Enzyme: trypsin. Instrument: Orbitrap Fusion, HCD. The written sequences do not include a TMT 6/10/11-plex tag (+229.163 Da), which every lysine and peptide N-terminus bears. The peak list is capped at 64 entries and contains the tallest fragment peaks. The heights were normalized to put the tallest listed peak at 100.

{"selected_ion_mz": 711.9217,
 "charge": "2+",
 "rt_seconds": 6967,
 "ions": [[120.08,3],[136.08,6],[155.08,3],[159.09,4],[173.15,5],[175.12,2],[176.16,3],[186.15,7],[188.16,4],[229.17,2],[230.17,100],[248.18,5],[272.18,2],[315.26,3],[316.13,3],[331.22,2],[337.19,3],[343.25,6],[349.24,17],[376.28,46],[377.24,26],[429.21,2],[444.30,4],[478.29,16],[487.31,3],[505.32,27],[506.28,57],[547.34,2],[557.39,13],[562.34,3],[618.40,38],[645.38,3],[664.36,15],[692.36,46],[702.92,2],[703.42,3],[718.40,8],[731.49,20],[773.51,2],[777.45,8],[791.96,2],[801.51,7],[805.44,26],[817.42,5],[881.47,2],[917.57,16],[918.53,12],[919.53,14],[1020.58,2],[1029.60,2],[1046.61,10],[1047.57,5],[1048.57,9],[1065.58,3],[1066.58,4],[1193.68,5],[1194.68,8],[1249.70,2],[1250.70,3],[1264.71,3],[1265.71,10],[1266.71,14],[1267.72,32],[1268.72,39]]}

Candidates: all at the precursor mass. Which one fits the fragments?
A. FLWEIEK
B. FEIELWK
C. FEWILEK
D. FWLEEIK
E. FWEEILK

Answer: C

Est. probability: 99%
Fragment annotation: 120.08 -> Imm-F | 159.09 -> Imm-W | 230.17 -> cleaved tag | 316.13 -> EW internal | 349.24 -> a(1) | 376.28 -> y(1) | 377.24 -> b(1) | 429.21 -> EWI internal | 478.29 -> a(2) | 487.31 -> y(2)-H2O | 505.32 -> y(2) | 506.28 -> b(2) | 618.40 -> y(3) | 664.36 -> a(3) | 692.36 -> b(3) | 702.92 -> parent-H2O^2 | 703.42 -> parent-H2O^2+i | 731.49 -> y(4) | 777.45 -> a(4) | 805.44 -> b(4) | 917.57 -> y(5) | 918.53 -> b(5) | 1046.61 -> y(6) | 1047.57 -> b(6)